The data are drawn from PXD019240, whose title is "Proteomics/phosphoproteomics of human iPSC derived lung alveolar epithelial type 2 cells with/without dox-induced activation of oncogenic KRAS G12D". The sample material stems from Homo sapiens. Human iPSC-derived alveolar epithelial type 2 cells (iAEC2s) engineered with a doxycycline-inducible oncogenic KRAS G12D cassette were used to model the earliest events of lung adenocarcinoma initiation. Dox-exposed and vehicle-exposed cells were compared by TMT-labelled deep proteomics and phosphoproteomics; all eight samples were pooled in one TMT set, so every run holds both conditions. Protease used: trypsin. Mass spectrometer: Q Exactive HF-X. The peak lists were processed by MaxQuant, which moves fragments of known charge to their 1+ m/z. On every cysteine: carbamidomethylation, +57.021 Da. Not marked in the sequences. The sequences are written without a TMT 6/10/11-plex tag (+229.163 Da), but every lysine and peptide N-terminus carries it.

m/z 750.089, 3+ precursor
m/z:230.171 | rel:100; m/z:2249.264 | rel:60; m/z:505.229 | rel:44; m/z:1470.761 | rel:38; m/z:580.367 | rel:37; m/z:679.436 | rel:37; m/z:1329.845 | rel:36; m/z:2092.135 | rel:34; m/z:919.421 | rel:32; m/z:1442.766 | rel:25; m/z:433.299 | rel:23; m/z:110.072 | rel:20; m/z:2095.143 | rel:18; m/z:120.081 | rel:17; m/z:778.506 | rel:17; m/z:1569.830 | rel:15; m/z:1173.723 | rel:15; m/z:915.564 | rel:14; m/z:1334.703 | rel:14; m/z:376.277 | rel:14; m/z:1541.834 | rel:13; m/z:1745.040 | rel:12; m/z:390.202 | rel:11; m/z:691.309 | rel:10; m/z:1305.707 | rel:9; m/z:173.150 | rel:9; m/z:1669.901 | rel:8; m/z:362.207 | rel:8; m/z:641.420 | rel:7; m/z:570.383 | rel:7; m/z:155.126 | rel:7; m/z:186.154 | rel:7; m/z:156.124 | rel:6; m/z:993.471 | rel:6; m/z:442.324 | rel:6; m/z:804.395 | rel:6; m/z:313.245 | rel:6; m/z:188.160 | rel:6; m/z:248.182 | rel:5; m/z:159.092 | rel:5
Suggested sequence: CDWLDGKHVVFGK
Reliability: 99%
Modified residues: only the fixed ones
Formula: C95[13C]12H165N22[15N]3O25S
Share of listed intensity explained: 68%
Bond coverage: 11 of 12
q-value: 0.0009
Taxon: Homo sapiens
Measured neutral mass: 2247.245 Da
Order not fixed by the main ion series: G6-K7
Fragment matches: {"Imm-H": 110.072, "Imm-F": 120.081, "Imm-W": 159.092, "tag ion": 230.171, "a1": 362.207, "y1": 376.277, "b1": 390.202, "y2": 433.299, "b2": 505.229, "y3": 580.367, "y4": 679.436, "b3": 691.309, "y5": 778.506, "b4": 804.395, "y6": 915.564, "b5": 919.421, "y8": 1329.845, "a8": 1442.766, "b8": 1470.761, "a9": 1541.834, "b9": 1569.830}